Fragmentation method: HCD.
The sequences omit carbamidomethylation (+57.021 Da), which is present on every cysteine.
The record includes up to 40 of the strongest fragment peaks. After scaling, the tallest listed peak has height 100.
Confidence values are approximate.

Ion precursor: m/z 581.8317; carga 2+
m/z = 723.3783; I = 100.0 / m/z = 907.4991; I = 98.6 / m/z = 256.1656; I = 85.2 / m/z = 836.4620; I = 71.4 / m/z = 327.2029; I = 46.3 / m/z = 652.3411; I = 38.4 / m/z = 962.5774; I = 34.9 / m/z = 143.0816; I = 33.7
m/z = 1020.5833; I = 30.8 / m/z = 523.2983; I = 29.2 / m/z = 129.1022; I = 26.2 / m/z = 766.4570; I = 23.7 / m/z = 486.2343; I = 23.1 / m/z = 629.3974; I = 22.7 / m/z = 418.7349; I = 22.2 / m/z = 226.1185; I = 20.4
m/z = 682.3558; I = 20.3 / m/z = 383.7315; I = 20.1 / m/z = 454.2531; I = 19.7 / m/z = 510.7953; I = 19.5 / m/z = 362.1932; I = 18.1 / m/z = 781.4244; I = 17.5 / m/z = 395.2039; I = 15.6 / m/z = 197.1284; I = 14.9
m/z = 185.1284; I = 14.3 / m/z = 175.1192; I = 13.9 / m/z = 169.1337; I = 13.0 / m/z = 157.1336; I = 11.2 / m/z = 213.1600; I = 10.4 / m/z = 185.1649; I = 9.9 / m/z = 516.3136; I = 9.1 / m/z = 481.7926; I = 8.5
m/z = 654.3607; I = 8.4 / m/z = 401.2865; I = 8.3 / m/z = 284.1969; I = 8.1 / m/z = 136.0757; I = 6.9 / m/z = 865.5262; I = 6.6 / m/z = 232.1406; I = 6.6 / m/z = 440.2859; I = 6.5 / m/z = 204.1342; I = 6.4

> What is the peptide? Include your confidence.
[+43.0058]-VLALAEKYGR
ID confidence: near certain, 99%
Competing matches: none

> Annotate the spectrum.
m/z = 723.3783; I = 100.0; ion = y6+ / m/z = 907.4991; I = 98.6; ion = y8+ / m/z = 256.1656; I = 85.2; ion = b2+ / m/z = 836.4620; I = 71.4; ion = y7+ / m/z = 327.2029; I = 46.3; ion = b3+ / m/z = 652.3411; I = 38.4; ion = y5+ / m/z = 962.5774; I = 34.9; ion = unknown / m/z = 143.0816; I = 33.7; ion = b1+
m/z = 1020.5833; I = 30.8; ion = y9+ / m/z = 523.2983; I = 29.2; ion = y4+ / m/z = 129.1022; I = 26.2; ion = unknown / m/z = 766.4570; I = 23.7; ion = unknown / m/z = 486.2343; I = 23.1; ion = unknown / m/z = 629.3974; I = 22.7; ion = unknown / m/z = 418.7349; I = 22.2; ion = y7++ / m/z = 226.1185; I = 20.4; ion = unknown
m/z = 682.3558; I = 20.3; ion = unknown / m/z = 383.7315; I = 20.1; ion = unknown / m/z = 454.2531; I = 19.7; ion = y8++ / m/z = 510.7953; I = 19.5; ion = y9++ / m/z = 362.1932; I = 18.1; ion = y6++ / m/z = 781.4244; I = 17.5; ion = unknown / m/z = 395.2039; I = 15.6; ion = y3+ / m/z = 197.1284; I = 14.9; ion = unknown
m/z = 185.1284; I = 14.3; ion = internal LA / m/z = 175.1192; I = 13.9; ion = y1+ / m/z = 169.1337; I = 13.0; ion = unknown / m/z = 157.1336; I = 11.2; ion = internal LA-CO / m/z = 213.1600; I = 10.4; ion = unknown / m/z = 185.1649; I = 9.9; ion = unknown / m/z = 516.3136; I = 9.1; ion = unknown / m/z = 481.7926; I = 8.5; ion = unknown
m/z = 654.3607; I = 8.4; ion = unknown / m/z = 401.2865; I = 8.3; ion = unknown / m/z = 284.1969; I = 8.1; ion = unknown / m/z = 136.0757; I = 6.9; ion = imm. Y / m/z = 865.5262; I = 6.6; ion = unknown / m/z = 232.1406; I = 6.6; ion = y2+ / m/z = 440.2859; I = 6.5; ion = b4+ / m/z = 204.1342; I = 6.4; ion = unknown

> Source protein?
Aldo-keto reductase family 1 member A1 (AKR1A1, P14550), residues 234 to 243.